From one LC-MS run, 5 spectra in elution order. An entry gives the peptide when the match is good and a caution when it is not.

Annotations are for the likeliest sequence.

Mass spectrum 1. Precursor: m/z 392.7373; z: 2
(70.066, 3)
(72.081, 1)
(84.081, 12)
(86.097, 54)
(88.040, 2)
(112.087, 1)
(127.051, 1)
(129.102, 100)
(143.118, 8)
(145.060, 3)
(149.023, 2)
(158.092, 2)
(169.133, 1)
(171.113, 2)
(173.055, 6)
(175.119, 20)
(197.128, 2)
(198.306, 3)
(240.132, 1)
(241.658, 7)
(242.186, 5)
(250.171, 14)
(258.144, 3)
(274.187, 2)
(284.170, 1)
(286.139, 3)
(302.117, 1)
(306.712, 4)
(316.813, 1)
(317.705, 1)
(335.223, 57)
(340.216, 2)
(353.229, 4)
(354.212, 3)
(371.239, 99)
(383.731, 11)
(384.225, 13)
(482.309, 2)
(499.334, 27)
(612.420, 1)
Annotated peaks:
mz,ion
175.119,y1 +R
371.239,y3 +VP
499.334,y4 +K
250.171,y4²⁺
612.420,y5 +I
306.712,y5²⁺
173.055,b2 +GD
286.139,b3 +I
158.092,y1-NH3
353.229,y3-H2O
354.212,y3-NH3
482.309,y4-NH3
241.658,y4-NH3²⁺
145.060,a2
258.144,a3
383.731,precursor-H2O²⁺
384.225,precursor-NH3²⁺
169.133,int VP-CO
197.128,int VP
242.186,int IK
70.066,Imm-P
72.081,Imm-V
84.081,Imm-K-NH3
86.097,Imm-L/I
88.040,Imm-D
112.087,Imm-R-NH3
Suggested sequence: GDIKVPR [0.75]; alternatively GDIKPVR [0.10]

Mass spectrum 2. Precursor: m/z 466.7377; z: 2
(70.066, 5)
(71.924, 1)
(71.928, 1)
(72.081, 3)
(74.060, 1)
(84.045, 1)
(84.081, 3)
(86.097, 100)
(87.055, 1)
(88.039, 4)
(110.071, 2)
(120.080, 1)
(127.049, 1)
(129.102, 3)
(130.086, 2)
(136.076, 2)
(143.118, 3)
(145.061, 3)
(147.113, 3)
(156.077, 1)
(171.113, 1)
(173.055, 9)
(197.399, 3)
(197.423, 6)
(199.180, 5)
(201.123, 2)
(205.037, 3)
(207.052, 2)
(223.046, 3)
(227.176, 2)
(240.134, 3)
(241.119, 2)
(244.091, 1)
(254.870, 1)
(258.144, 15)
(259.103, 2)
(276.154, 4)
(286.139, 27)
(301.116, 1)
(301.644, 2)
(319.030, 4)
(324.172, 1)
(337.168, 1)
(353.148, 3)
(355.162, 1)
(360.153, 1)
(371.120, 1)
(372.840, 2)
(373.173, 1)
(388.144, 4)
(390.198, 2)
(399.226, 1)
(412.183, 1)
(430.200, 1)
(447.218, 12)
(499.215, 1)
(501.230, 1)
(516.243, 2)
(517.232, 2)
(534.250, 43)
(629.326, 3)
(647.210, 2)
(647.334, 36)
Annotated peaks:
mz,ion
147.113,y1 +K
276.154,y2 +E
390.198,y3 +N
447.218,y4 +G
534.250,y5 +S
647.334,y6 +L
324.172,y6²⁺
173.055,b2 +DG
286.139,b3 +L
399.226,b4 +L
129.102,y1-H2O
130.086,y1-NH3
373.173,y3-NH3
516.243,y5-H2O
629.326,y6-H2O
88.039,a1
145.061,a2
258.144,a3
143.118,int GL-CO
171.113,int GL
199.180,int LL-CO
201.123,int LS
227.176,int LL
244.091,int NE
259.103,int SGN
301.116,int GNE
388.144,int SGNE
84.045,Imm-E-H2O
84.081,Imm-K-NH3
86.097,Imm-L/I
87.055,Imm-N
Suggested sequence: DGLLSGNEK [0.99]

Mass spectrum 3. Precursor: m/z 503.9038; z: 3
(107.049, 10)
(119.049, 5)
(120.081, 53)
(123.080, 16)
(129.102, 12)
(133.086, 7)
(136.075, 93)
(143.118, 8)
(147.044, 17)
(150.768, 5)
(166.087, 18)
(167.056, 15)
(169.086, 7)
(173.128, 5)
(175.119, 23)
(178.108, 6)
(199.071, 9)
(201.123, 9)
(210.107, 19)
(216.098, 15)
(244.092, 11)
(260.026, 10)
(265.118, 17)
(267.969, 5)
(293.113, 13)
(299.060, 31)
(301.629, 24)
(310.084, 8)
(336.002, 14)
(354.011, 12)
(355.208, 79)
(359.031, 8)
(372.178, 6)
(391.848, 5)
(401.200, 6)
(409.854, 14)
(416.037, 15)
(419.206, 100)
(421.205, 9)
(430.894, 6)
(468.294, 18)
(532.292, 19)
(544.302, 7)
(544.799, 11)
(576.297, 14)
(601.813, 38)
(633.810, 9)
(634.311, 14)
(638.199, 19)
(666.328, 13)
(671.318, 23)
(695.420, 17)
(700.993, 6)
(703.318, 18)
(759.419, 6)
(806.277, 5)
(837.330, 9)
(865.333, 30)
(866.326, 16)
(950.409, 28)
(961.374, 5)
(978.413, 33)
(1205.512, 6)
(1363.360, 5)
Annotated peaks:
mz,ion
175.119,y1 +R
419.206,y3 +PM(+15.99)
210.107,y3²⁺
532.292,y4 +I
759.419,y7 +GGI
576.297,y10²⁺ +QE(+21.98)I
633.810,y11²⁺ +D
244.092,b2 +NE
638.199,b5 +DQE(+21.98)
865.333,b8 +IGG
978.413,b9 +I
355.208,y3-CH4SO
401.200,y3-H2O
178.108,y3-CH4SO²⁺
468.294,y4-CH4SO
695.420,y7-CH4SO
601.813,y11-CH4SO²⁺
216.098,a2
837.330,a8
Suggested sequence: NEDQEIGGIIPM(+15.99)R and a sodium ion in place of a proton (+21.982 Da), position not fixed by the fragments [0.90]

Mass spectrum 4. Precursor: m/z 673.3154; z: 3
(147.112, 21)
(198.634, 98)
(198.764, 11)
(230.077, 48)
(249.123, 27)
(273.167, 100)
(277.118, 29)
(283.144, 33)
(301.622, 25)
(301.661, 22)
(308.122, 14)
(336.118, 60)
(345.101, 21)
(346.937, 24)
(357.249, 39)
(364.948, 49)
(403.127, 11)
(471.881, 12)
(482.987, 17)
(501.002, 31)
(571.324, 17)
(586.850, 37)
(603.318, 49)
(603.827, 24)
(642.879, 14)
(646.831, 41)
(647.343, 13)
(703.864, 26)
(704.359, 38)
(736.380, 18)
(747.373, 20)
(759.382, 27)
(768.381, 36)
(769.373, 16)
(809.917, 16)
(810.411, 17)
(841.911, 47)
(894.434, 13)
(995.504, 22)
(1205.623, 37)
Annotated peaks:
mz,ion
147.112,y1 +K
747.373,y6
894.434,y7 +F
995.504,y8 +T
1205.623,y10 +PL
603.318,y10²⁺
646.831,y11²⁺ +S
703.864,y12²⁺ +N
768.381,y13²⁺ +E
841.911,y14²⁺ +F
336.118,b3 +DGY
571.324,y10-CH4SO²⁺
736.380,y13-CH4SO²⁺
759.382,y13-H2O²⁺
809.917,y14-CH4SO²⁺
308.122,a3
704.359,y12²⁺+i
Suggested sequence: DGYFENSPLTFRPAM(+15.99)EK [0.98]

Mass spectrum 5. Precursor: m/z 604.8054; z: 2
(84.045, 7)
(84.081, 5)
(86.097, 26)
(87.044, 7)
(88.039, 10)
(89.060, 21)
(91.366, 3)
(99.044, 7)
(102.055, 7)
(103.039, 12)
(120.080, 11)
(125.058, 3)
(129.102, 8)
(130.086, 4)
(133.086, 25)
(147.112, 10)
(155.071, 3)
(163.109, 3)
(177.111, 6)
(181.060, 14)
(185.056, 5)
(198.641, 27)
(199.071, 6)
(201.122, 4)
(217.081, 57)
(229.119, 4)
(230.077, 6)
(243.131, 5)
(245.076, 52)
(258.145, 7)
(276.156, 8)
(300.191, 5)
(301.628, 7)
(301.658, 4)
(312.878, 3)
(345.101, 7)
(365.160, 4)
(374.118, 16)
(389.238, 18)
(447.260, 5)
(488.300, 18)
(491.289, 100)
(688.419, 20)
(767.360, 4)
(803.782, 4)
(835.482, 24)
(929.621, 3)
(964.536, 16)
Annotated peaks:
mz,ion
147.112,y1 +K
276.156,y2 +E
389.238,y3 +L
488.300,y4 +V
688.419,y6 +SI
835.482,y7 +F
964.536,y8 +E
245.076,b2 +DE
374.118,b3 +E
129.102,y1-H2O
130.086,y1-NH3
258.145,y2-H2O
88.039,a1
217.081,a2
201.122,int SI
243.131,int LE
300.191,int SIV
447.260,int FSIV
84.045,Imm-E-H2O
84.081,Imm-K-NH3
86.097,Imm-L/I
102.055,Imm-E
120.080,Imm-F
Suggested sequence: DEEFSIVLEK [0.99]

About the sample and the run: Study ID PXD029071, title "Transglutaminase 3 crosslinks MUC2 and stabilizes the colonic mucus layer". Derived from Mus musculus. The study asks whether transglutaminase 3 (TGM3) cross-links the MUC2 mucin and stabilizes the colonic mucus layer. Colonic mucus from wild-type and Tgm3 knockout mice was separated by composite agarose-PAGE, and MUC2 bands were excised and analysed by LC-MS/MS to characterise the mucin. The digesting enzyme was trypsin. The spectra come from Q Exactive HF, and fragmentation was by HCD.